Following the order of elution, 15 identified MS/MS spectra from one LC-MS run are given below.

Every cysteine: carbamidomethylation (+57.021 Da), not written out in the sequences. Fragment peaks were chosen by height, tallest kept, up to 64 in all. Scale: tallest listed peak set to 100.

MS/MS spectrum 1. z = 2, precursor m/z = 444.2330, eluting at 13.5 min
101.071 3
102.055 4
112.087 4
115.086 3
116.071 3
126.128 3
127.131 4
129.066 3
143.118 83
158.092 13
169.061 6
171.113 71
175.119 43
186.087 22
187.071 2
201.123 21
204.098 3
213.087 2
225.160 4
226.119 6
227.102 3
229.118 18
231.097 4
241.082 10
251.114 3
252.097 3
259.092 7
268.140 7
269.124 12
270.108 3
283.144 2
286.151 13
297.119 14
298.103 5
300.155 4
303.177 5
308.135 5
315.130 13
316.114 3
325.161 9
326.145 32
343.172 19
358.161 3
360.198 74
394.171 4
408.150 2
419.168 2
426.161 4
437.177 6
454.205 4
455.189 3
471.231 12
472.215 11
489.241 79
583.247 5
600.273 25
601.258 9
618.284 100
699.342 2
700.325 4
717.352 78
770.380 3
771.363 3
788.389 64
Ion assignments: 618.284 -> y5, 143.118 -> a2, 489.241 -> y4, 717.352 -> y6, 360.198 -> y3, 171.113 -> b2, 788.389 -> y7, 175.119 -> y1, 600.273 -> y5-H2O, 186.087 -> internal GQ, 201.123 -> internal VE-CO, 343.172 -> y3-NH3, 229.118 -> internal VE, 297.119 -> internal EGQ-H2O, 286.151 -> y2-NH3, 158.092 -> y1-NH3, 315.130 -> internal EGQ, 471.231 -> y4-H2O, 472.215 -> y4-NH3, 241.082 -> internal EE-H2O, 601.258 -> y5-NH3, 259.092 -> internal EE, 169.061 -> internal EG-H2O, 303.177 -> y2, 298.103 -> internal EEG-H2O, 300.155 -> internal AVE, 231.097 -> internal EE-CO, 102.055 -> Imm-E, 700.325 -> y6-NH3, 112.087 -> Imm-R-NH3, 358.161 -> internal VEE, 101.071 -> Imm-Q, 316.114 -> internal EEG, 771.363 -> y7-NH3, 770.380 -> y7-H2O, 699.342 -> y6-H2O, 187.071 -> internal EG
Proposed peptides:
  VAVEEGQR: 99%
Chemical formula: C36H62N12O14; Matched intensity: 86%; From protein: Biotin-dependent acyl-coenzyme A carboxylase alpha3 subunit (KCV87_23990, A0AA45L456); Location: 532-539; Observed mass: 886.451 Da

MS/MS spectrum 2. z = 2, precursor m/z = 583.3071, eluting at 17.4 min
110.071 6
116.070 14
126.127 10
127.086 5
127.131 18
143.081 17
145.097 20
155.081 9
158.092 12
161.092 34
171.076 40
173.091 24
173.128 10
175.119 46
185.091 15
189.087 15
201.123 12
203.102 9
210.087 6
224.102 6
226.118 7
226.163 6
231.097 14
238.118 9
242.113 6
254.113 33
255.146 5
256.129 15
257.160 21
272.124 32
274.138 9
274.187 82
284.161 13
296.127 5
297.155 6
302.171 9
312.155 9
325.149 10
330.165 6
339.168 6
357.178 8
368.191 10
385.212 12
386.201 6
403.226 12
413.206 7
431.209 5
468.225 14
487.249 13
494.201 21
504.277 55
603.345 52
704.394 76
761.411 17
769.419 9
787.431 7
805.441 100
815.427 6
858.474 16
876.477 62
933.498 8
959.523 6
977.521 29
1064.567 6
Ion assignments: 805.441 -> y7, 274.187 -> y2, 704.394 -> y6, 876.477 -> y8, 504.277 -> y4, 603.345 -> y5, 175.119 -> y1, 171.076 -> b2-H2O, 161.092 -> a2, 272.124 -> b3-H2O, 977.521 -> y9, 173.091 -> internal TA, 257.160 -> y2-NH3, 145.097 -> internal TA-CO, 858.474 -> y8-H2O, 185.091 -> internal TT-H2O, 189.087 -> b2, 256.129 -> internal TAT-H2O, 231.097 -> internal TE, 487.249 -> y4-NH3, 284.161 -> internal TTV-H2O, 201.123 -> internal TV, 403.226 -> y3, 158.092 -> y1-NH3, 173.128 -> internal TV-CO, 203.102 -> internal TT, 274.138 -> internal TAT, 155.081 -> internal TA-H2O, 302.171 -> internal TTV, 312.155 -> internal VTE-H2O, 787.431 -> y7-H2O, 330.165 -> internal VTE, 1064.567 -> y10, 959.523 -> y9-H2O, 386.201 -> y3-NH3
Proposed peptides:
  TSTATTVTEVR: 99%
Chemical formula: C47H84N14O20; Matched intensity: 75%; From protein: CRP-like cAMP-activated global transcriptional regulator (KCV87_19255, A0AA45R1H1); Location: 90-100; Observed mass: 1164.600 Da

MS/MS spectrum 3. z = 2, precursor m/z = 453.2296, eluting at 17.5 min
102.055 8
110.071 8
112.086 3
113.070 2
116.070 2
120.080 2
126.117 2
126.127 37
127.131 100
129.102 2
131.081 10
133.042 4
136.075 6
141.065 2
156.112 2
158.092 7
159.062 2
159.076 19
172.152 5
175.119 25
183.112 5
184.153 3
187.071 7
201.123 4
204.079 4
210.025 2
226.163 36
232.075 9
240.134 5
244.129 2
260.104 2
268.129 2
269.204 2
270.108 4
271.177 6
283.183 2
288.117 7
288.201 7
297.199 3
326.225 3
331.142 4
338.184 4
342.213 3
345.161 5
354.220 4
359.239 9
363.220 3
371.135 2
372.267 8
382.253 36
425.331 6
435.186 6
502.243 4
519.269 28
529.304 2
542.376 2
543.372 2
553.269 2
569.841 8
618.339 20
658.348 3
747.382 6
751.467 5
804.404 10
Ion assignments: 519.269 -> y4, 175.119 -> y1, 618.339 -> y5, 159.076 -> b2, 131.081 -> a2, 804.404 -> y7, 359.239 -> y3, 102.055 -> Imm-E, 288.117 -> b3, 158.092 -> y1-NH3, 288.201 -> y2, 747.382 -> y6, 271.177 -> y2-NH3, 345.161 -> internal CAL, 133.042 -> Imm-C(cam), 502.243 -> y4-NH3, 331.142 -> internal VCA, 270.108 -> b3-H2O, 342.213 -> y3-NH3, 112.086 -> Imm-R-NH3, 141.065 -> b2-H2O
Proposed peptides:
  TGEVCALR: 99%
Chemical formula: C36H64N12O13S; Matched intensity: 35%; From protein: AAA ATPase forming ring-shaped complexes (arc, A0AA45LAR1); Location: 159-166; Observed mass: 904.445 Da

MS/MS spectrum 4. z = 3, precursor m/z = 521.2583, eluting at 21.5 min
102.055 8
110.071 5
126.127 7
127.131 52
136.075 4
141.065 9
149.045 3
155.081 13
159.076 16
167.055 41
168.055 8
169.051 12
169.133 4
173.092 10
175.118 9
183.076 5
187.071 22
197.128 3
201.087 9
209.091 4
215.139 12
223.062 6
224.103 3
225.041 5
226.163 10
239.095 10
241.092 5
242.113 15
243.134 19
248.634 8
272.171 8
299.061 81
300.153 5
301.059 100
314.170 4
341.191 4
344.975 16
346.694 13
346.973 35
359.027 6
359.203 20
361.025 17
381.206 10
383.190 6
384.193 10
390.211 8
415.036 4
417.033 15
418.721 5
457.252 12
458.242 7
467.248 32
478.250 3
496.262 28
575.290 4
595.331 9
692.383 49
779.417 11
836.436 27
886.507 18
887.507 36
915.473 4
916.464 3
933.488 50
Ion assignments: 933.488 -> y9, 692.383 -> y6, 467.248 -> y9^2, 496.262 -> y4, 836.436 -> y8, 187.071 -> b2, 359.203 -> y3, 159.076 -> a2, 242.113 -> internal PGS, 346.694 -> y6^2, 779.417 -> y7, 381.206 -> y7-H2O^2, 175.118 -> y1, 595.331 -> y5, 272.171 -> y2, 102.055 -> Imm-E, 390.211 -> y7^2, 248.634 -> y4^2, 458.242 -> y9-H2O^2, 110.071 -> Imm-H, 418.721 -> y8^2, 300.153 -> b3, 915.473 -> y9-H2O, 575.290 -> internal PGSPVH, 314.170 -> internal LEA, 341.191 -> y3-H2O, 916.464 -> y9-NH3, 478.250 -> y4-H2O, 224.103 -> internal PGS-H2O
Proposed peptides:
  GELEAEPGSPVHSPR: 99%
Chemical formula: C66H104N20O24; Matched intensity: 39%; From protein: biotin carboxylase (KCV87_34620, A0AA45R489); Location: 752-766; Observed mass: 1560.753 Da

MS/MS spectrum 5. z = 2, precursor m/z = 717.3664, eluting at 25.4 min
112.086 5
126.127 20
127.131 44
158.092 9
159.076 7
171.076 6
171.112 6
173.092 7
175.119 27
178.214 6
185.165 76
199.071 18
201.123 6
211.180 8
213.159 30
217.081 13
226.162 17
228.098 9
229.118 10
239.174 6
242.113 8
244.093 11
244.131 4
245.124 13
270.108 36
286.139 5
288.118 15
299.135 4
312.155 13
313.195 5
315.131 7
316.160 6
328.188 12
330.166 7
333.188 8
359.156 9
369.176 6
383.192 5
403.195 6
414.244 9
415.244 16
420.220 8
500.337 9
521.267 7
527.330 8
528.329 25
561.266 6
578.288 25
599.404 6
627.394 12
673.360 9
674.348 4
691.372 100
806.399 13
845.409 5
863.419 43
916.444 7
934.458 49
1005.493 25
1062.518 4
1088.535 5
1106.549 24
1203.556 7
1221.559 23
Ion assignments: 691.372 -> y7, 185.165 -> a2, 934.458 -> y10, 863.419 -> y9, 270.108 -> internal DTA-H2O, 213.159 -> b2, 175.119 -> y1, 1005.493 -> y11, 578.288 -> y6, 1106.549 -> y12, 1221.559 -> y13, 199.071 -> internal DT-H2O, 288.118 -> internal DTA, 245.124 -> y2-NH3, 217.081 -> internal DT, 312.155 -> internal IDT-H2O, 806.399 -> y8, 328.188 -> b3, 244.093 -> internal AGD, 229.118 -> internal ID, 673.360 -> y7-H2O, 359.156 -> internal DTAA, 158.092 -> y1-NH3, 333.188 -> y3, 420.220 -> y4, 159.076 -> internal GT, 916.444 -> y10-H2O, 330.166 -> internal IDT, 521.267 -> y5, 1203.556 -> y13-H2O, 173.092 -> internal TA, 315.131 -> internal AAGD, 403.195 -> y4-NH3, 316.160 -> y3-NH3, 561.266 -> y6-NH3, 201.123 -> internal ID-CO, 171.112 -> internal LG, 1088.535 -> y12-H2O, 845.409 -> y9-H2O, 112.086 -> Imm-R-NH3, 286.139 -> internal GDL, 674.348 -> y7-NH3
Proposed peptides:
  VIDTAAGDLGTSASR: 99%
Chemical formula: C58H100N18O24; Matched intensity: 75%; From protein: Serine--tRNA ligase (serS, A0AA45R1U5); Location: 312-326; Observed mass: 1432.718 Da

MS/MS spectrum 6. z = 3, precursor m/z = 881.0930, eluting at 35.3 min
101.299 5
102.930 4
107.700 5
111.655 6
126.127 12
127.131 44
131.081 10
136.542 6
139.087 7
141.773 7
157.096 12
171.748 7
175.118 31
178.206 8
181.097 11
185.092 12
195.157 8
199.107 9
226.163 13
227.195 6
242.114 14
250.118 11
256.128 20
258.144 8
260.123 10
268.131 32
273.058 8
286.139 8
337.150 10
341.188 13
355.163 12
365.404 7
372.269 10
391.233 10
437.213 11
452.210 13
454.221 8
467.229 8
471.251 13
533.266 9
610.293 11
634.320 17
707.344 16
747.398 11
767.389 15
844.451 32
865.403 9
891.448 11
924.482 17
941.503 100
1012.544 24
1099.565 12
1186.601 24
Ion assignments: 941.503 -> y9, 844.451 -> y8, 175.118 -> y1, 1186.601 -> y12, 1012.544 -> y10, 256.128 -> internal GTP, 924.482 -> y9-NH3, 634.320 -> y6, 707.344 -> y15-H2O^2, 471.251 -> y9^2, 1099.565 -> y11, 157.096 -> internal PS-CO, 185.092 -> internal PS, 747.398 -> y7, 181.097 -> y3^2, 260.123 -> a3, 533.266 -> y5, 199.107 -> internal TP, 286.139 -> internal TPS
Proposed peptides:
  [Acetyl]-SGTPSPTSPASPTSSASSAPPLTTAADR: 90%
Chemical formula: C109H177N31O45; Matched intensity: 52%; From protein: SRPBCC domain-containing protein (KCV87_25035, A0AA45L3E4); Location: 2-29; Observed mass: 2640.257 Da

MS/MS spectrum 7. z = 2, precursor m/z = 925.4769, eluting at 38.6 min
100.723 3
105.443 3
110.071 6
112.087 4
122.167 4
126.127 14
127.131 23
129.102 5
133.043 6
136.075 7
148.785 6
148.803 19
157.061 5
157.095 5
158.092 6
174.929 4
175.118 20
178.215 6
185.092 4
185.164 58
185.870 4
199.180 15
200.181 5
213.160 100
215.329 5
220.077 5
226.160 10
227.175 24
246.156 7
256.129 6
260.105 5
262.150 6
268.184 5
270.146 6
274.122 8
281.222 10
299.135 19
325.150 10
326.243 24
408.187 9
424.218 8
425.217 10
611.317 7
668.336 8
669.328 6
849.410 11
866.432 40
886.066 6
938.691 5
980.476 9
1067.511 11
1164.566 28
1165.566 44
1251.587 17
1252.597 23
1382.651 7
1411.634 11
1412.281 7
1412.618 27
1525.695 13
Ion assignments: 213.160 -> b2, 185.164 -> a2, 866.432 -> y8, 1164.566 -> y11, 326.243 -> b3, 227.175 -> internal LL, 1252.597 -> y12+i, 175.118 -> y1, 299.135 -> internal PSN, 1251.587 -> y12, 199.180 -> internal LL-CO, 1067.511 -> y10, 849.410 -> y8-NH3, 1411.634 -> y13, 425.217 -> y3, 408.187 -> y3-NH3, 980.476 -> y9, 668.336 -> y6, 274.122 -> internal LC, 611.317 -> y5, 136.075 -> Imm-Y, 133.043 -> Imm-C(cam), 256.129 -> internal PTG, 158.092 -> y1-NH3, 262.150 -> y2, 157.095 -> internal SP-CO, 112.087 -> Imm-R-NH3, 185.092 -> internal SP
Proposed peptides:
  VLLLCSPSNPTGSVYSR: 99%
Chemical formula: C80H132N22O26S; Matched intensity: 63%; From protein: Aminotransferase (KCV87_22785, A0AA45L2U0); Location: 182-198; Observed mass: 1848.939 Da

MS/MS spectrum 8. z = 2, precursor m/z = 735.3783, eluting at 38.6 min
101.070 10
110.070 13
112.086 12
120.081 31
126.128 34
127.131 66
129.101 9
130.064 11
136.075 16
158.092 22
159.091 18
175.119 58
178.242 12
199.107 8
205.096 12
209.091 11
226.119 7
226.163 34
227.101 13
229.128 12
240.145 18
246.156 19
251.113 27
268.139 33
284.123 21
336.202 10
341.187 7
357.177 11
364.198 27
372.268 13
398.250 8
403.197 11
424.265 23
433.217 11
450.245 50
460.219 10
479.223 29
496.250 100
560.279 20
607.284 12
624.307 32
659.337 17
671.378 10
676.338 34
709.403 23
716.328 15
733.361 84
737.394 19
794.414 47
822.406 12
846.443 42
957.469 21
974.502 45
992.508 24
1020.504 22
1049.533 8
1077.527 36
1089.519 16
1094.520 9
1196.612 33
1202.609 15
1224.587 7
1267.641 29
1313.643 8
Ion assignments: 496.250 -> b4, 733.361 -> y7, 175.119 -> y1, 450.245 -> y4, 794.414 -> b7, 974.502 -> y9, 846.443 -> y8, 1077.527 -> b10, 676.338 -> y6, 268.139 -> b2, 624.307 -> b5, 120.081 -> Imm-F, 479.223 -> b4-NH3, 364.198 -> b3-NH3, 251.113 -> b2-NH3, 992.508 -> a9, 158.092 -> y1-NH3, 1020.504 -> b9, 284.123 -> internal GPE, 957.469 -> y9-NH3, 246.156 -> y2, 737.394 -> b6, 240.145 -> a2, 1089.519 -> y10, 716.328 -> y7-NH3, 1202.609 -> y11, 227.101 -> internal PE, 112.086 -> Imm-R-NH3, 607.284 -> b5-NH3, 205.096 -> internal GF, 229.128 -> y2-NH3, 433.217 -> y4-NH3, 209.091 -> internal PE-H2O, 357.177 -> internal LDQ, 101.070 -> Imm-Q, 199.107 -> internal PE-CO, 1049.533 -> a10, 1224.587 -> b11
Proposed peptides:
  [Gln->pyro-Glu]-QRLDQLGPEGFAR: 99%
Chemical formula: C64H100N20O20; Matched intensity: 69%; From protein: Pyruvate carboxylase (KCV87_26065, A0AA45R2K7); Location: 505-517; Observed mass: 1468.742 Da

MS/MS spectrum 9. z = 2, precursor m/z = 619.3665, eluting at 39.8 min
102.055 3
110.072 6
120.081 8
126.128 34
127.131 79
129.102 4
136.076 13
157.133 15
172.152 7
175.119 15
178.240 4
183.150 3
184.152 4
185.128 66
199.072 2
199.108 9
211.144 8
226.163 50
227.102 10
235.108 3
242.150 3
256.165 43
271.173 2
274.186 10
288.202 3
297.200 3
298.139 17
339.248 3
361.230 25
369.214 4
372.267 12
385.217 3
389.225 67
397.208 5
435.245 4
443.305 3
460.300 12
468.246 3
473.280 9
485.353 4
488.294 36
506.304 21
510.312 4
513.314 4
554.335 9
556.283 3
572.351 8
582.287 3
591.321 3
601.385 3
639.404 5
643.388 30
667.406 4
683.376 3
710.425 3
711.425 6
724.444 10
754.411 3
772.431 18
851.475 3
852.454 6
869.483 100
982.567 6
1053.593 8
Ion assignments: 869.483 -> y8, 185.128 -> b2, 256.165 -> b3, 643.388 -> y6, 772.431 -> y7, 298.139 -> internal PEA, 157.133 -> a2, 175.119 -> y1, 473.280 -> y4, 572.351 -> y5, 982.567 -> y9, 852.454 -> y8-NH3, 397.208 -> internal PEAV, 435.245 -> y8^2, 288.202 -> y2, 582.287 -> internal PEAVAN, 468.246 -> internal PEAVA, 242.150 -> internal AVA, 385.217 -> y3-NH3, 102.055 -> Imm-E, 851.475 -> y8-H2O, 271.173 -> y2-NH3
Proposed peptides:
  LAALPEAVANLR: 99%
Chemical formula: C55H96N16O16; Matched intensity: 42%; From protein: DUF885 domain-containing protein (KCV87_13425, A0AA45LBG7); Location: 130-141; Observed mass: 1236.718 Da

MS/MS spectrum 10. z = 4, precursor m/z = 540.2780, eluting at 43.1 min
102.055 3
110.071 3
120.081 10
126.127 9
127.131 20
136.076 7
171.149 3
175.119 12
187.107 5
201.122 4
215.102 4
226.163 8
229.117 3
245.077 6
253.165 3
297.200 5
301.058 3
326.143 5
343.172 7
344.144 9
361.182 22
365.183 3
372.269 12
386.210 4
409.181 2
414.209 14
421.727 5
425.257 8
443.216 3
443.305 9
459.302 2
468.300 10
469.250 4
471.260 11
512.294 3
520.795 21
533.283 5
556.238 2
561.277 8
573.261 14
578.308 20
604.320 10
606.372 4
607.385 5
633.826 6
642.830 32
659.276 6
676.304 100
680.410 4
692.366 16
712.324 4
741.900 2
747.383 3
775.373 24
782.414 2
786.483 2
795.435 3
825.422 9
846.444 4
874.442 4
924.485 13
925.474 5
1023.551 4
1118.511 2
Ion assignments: 676.304 -> b6, 642.830 -> y11^2, 775.373 -> b7, 361.182 -> y3, 520.795 -> y9^2, 578.308 -> y10^2, 692.366 -> y12^2, 573.261 -> y5, 414.209 -> b4, 924.485 -> y8-NH3, 175.119 -> y1, 471.260 -> y8^2, 120.081 -> Imm-F, 344.144 -> internal VED, 825.422 -> y7-NH3, 561.277 -> b5, 343.172 -> b3, 245.077 -> internal ED, 633.826 -> y11-H2O^2, 659.276 -> b6-NH3, 187.107 -> internal DV-CO, 421.727 -> y7^2, 326.143 -> b3-NH3, 533.283 -> y14^3, 215.102 -> internal DV, 201.122 -> internal VE-CO, 1023.551 -> y9-NH3, 874.442 -> b8, 846.444 -> a8, 443.216 -> internal DVVE, 229.117 -> internal VE, 102.055 -> Imm-E, 365.183 -> y6^2, 1118.511 -> b10, 556.238 -> y5-NH3, 741.900 -> y13^2
Proposed peptides:
  RGEAFDVVEDVVLRPDGER: 99%
Chemical formula: C92H148N28O32; Matched intensity: 73%; From protein: NUDIX hydrolase (KCV87_11880, A0AA45LB07); Location: 25-43; Observed mass: 2157.083 Da

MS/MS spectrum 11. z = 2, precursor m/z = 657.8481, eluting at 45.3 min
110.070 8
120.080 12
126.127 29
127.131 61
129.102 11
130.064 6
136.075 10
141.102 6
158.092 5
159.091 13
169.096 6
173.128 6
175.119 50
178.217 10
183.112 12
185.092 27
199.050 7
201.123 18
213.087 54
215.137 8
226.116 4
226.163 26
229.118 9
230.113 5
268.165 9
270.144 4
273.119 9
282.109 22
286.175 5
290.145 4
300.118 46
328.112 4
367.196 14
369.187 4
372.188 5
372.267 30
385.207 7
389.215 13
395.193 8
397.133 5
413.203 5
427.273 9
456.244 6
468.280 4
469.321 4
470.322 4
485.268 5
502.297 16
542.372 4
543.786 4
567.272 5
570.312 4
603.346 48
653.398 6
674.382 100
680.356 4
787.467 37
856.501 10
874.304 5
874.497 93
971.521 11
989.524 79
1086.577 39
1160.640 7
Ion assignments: 674.382 -> y6, 874.497 -> y8, 989.524 -> y9, 213.087 -> internal DP, 175.119 -> y1, 603.346 -> y5, 300.118 -> internal PDS, 1086.577 -> y10, 787.467 -> y7, 185.092 -> internal DP-CO, 282.109 -> internal PDS-H2O, 201.123 -> a2, 502.297 -> y4, 389.215 -> y3, 971.521 -> y9-H2O, 268.165 -> internal LAT-H2O, 273.119 -> y2-NH3, 229.118 -> b2, 215.137 -> internal TL, 158.092 -> y1-NH3, 286.175 -> internal LAT, 372.188 -> y3-NH3, 485.268 -> y4-NH3, 413.203 -> internal PDSL, 328.112 -> internal DPD, 290.145 -> y2
Proposed peptides:
  LDPDSLATLVDR: 99%
Chemical formula: C56H95N15O21; Matched intensity: 66%; From protein: Aminopeptidase N (pepN, A0AA45LBF1); Location: 548-559; Observed mass: 1313.682 Da

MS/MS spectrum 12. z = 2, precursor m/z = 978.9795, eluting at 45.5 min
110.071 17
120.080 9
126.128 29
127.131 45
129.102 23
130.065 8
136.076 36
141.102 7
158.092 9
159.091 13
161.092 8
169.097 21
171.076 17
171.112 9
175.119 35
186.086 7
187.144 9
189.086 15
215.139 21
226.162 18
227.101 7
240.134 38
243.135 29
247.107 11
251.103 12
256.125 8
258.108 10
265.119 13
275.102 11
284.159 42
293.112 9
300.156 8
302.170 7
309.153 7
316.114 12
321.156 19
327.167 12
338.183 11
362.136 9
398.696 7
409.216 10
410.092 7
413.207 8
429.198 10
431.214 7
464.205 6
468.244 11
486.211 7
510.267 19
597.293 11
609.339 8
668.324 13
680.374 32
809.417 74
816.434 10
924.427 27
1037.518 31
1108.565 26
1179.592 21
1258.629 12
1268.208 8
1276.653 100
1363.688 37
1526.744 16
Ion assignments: 1276.653 -> y12, 809.417 -> y7, 284.159 -> b3-H2O, 240.134 -> internal PAA, 1363.688 -> y13, 136.076 -> Imm-Y, 175.119 -> y1, 680.374 -> y6, 1037.518 -> y9, 243.135 -> internal IE, 924.427 -> y8, 1108.565 -> y10, 215.139 -> internal TI, 169.097 -> internal PA, 1179.592 -> y11, 510.267 -> y4, 321.156 -> y2-NH3, 171.076 -> b2-H2O, 1526.744 -> y14, 189.086 -> b2, 265.119 -> internal EY-CO, 251.103 -> internal YS, 316.114 -> internal DEA, 1258.629 -> y12-H2O, 327.167 -> internal SPAA, 275.102 -> internal EY-H2O, 468.244 -> internal PAALD, 338.183 -> y2, 429.198 -> internal ALDE, 409.216 -> y3, 187.144 -> internal TI-CO, 158.092 -> y1-NH3, 171.112 -> internal AV, 293.112 -> internal EY, 300.156 -> internal ALD, 609.339 -> y5, 161.092 -> a2, 413.207 -> b4-H2O, 431.214 -> b4, 302.170 -> b3, 141.102 -> internal PA-CO
Proposed peptides:
  STIEYSPAALDEAVTAYR: 99%
Chemical formula: C86H133N21O31; Matched intensity: 75%; From protein: Cysteine--tRNA ligase (cysS, A0AA45L1V1); Location: 297-314; Observed mass: 1955.944 Da

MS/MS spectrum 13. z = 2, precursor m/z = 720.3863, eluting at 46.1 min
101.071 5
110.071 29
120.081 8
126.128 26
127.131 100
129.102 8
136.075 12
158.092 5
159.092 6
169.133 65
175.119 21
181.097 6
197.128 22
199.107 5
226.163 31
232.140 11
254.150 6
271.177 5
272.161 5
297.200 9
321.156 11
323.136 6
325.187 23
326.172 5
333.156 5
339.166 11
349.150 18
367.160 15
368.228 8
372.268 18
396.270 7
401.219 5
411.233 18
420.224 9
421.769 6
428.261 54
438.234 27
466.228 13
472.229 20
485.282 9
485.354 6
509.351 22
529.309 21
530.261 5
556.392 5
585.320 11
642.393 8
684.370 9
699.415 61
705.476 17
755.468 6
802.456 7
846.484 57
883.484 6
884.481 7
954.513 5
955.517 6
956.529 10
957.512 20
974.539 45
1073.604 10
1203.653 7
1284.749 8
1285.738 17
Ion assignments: 699.415 -> y7, 846.484 -> y8, 428.261 -> y4, 974.539 -> y9, 438.234 -> a5, 325.187 -> internal PVQ, 529.309 -> y5, 175.119 -> y1, 957.512 -> y9-NH3, 349.150 -> b4-H2O, 411.233 -> y4-NH3, 367.160 -> b4, 466.228 -> b5, 232.140 -> y2, 339.166 -> a4, 956.529 -> y9-H2O, 1073.604 -> y10, 120.081 -> Imm-F, 642.393 -> y6, 254.150 -> internal PVG, 158.092 -> y1-NH3, 101.071 -> Imm-Q, 333.156 -> internal QFG, 272.161 -> internal GLT
Proposed peptides:
  [Gln->pyro-Glu]-QGTPVQFGLTPVGR: 99%
Chemical formula: C65H102N18O19; Matched intensity: 46%; From protein: Lsr2 DNA-binding domain-containing protein (KCV87_00730, A0AA45L7X4); Location: 79-92; Observed mass: 1438.758 Da

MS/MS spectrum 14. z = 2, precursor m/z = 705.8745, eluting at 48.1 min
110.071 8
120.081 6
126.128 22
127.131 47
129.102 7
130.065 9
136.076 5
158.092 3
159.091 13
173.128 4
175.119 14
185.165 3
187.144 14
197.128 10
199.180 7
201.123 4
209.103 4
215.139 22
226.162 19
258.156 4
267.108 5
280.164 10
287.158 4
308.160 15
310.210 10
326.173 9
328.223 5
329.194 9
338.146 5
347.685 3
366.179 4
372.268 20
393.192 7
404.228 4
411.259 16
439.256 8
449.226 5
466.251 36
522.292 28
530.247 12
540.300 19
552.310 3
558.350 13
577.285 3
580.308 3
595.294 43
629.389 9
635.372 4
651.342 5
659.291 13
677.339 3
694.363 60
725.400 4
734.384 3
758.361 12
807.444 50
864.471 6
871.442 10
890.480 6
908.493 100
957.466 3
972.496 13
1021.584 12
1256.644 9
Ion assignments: 908.493 -> y8-CH4SO, 694.363 -> y6-CH4SO, 807.444 -> y7-CH4SO, 595.294 -> y5-CH4SO, 466.251 -> y4-CH4SO, 522.292 -> b5-H2O, 540.300 -> b5, 411.259 -> a4, 308.160 -> b3-H2O, 175.119 -> y1, 659.291 -> y5, 972.496 -> y8, 758.361 -> y6, 1021.584 -> y9-CH4SO, 530.247 -> y4, 871.442 -> y7, 310.210 -> internal TLI-H2O, 329.194 -> y3-CH4SO, 326.173 -> b3, 439.256 -> b4, 110.071 -> Imm-H, 393.192 -> y3, 864.471 -> b8-NH3, 338.146 -> internal EHA, 328.223 -> internal TLI, 366.179 -> internal VEH, 635.372 -> b6-H2O, 258.156 -> y2-CH4SO, 158.092 -> y1-NH3
Proposed peptides:
  [Gln->pyro-Glu]-QTLITLVEHAM[Oxidation]R: 99%
Chemical formula: C61H103N17O19S; Matched intensity: 63%; From protein: ATP/GTP-binding protein (KCV87_18230, A0AA45L1N9); Location: 183-194; Observed mass: 1409.734 Da

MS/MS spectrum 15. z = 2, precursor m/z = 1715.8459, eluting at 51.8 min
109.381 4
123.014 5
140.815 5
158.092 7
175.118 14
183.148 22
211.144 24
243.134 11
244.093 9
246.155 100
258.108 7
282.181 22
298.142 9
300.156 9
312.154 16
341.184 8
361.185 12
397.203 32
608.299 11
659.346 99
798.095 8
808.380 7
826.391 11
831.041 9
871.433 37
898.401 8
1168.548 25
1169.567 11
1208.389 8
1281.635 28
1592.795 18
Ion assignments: 246.155 -> y2, 659.346 -> y7, 871.433 -> y9, 1281.635 -> y13, 1168.548 -> y12, 211.144 -> internal PL, 183.148 -> internal PL-CO, 282.181 -> internal PLA, 1592.795 -> y16, 312.154 -> internal PVD, 175.118 -> y1, 361.185 -> y3, 243.134 -> b2, 298.142 -> internal PAE, 300.156 -> internal LAD, 244.093 -> internal ADG, 158.092 -> y1-NH3, 258.108 -> internal AAD
Proposed peptides:
  LEPLADGATAEAETAAVEVPVDLPAEPDGVAADAR: 90%
Chemical formula: C147H236N38O56; Matched intensity: 79%; From protein: biotin carboxylase (KCV87_34620, A0AA45R489); Location: 654-688; Observed mass: 3429.677 Da

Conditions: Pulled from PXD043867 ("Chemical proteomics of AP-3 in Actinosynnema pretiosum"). The sample is from Actinosynnema pretiosum. The study asks which proteins of the ansamitocin P-3 (AP-3) producer Actinosynnema pretiosum bind its own product. Cell lysates were photo-crosslinked with an AP-3-derived diazirine-alkyne probe (QG-YNE) or a control probe lacking AP-3 (dead-YNE), enriched on streptavidin, and compared by TMT 2-plex in three assays with different UV exposure times. Digest: trypsin. The mass spectrometer used was Orbitrap Fusion Lumos, with HCD as the fragmentation method.